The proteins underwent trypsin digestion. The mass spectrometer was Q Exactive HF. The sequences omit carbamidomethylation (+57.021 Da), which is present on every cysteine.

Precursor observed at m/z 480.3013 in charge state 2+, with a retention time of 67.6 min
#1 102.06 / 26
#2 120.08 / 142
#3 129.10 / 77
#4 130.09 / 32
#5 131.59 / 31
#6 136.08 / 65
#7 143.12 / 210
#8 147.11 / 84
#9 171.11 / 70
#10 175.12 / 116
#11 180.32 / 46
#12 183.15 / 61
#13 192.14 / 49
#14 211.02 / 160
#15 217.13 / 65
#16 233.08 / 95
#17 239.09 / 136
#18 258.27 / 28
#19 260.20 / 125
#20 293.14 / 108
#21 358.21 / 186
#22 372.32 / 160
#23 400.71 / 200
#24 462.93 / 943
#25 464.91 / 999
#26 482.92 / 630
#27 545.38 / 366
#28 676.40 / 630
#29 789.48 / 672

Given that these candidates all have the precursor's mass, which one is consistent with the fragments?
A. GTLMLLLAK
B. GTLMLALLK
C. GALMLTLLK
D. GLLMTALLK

D: GLLMTALLK.

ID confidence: high
Fragment annotation: 147.11 is y1, 260.20 is y2, 545.38 is y5, 676.40 is y6, 789.48 is y7, 171.11 is b2, 129.10 is y1-18, 130.09 is y1-17, 143.12 is a2